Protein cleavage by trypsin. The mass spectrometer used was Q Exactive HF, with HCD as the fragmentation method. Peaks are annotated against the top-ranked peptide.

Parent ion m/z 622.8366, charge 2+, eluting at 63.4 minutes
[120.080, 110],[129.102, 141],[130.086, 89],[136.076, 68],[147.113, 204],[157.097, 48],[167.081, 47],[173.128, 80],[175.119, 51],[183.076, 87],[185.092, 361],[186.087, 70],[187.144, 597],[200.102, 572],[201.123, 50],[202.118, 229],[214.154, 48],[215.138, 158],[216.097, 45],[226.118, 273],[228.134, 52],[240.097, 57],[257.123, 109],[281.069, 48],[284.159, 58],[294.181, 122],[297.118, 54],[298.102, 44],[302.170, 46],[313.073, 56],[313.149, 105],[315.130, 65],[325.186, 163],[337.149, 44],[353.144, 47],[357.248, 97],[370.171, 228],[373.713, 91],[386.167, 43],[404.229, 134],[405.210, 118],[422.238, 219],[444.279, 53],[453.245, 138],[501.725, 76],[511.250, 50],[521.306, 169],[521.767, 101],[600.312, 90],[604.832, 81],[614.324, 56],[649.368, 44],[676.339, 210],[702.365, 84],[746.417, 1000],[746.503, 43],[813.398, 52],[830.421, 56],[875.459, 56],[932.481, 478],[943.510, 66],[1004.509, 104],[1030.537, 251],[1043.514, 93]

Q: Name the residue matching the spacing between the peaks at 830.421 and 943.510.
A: A gap of 113.089 fits leucine or isoleucine (L/I), residue mass 113.084.

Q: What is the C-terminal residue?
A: K = lysine.

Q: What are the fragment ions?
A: {"y1-H2O": 129.102, "y1-NH3": 130.086, "y1": 147.113, "a2": 187.144, "b2": 215.138, "b3-H2O": 284.159, "b3": 302.170, "y3": 357.248, "y4": 444.279, "parent-NH3 2+": 614.324, "y6": 702.365, "y7-NH3": 813.398, "y7": 830.421, "y8": 943.510, "y9": 1030.537}

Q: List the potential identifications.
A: TISLQEESPLK [99%]

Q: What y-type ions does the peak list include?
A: y1, y3, y4, y6, y7, y8 and y9.

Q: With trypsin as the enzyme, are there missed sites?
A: No, none.

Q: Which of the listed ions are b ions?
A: b2 and b3.

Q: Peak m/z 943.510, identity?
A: The m/z 943.510 peak is y8, meaning the last 8 residues (LQEESPLK), charge 1+.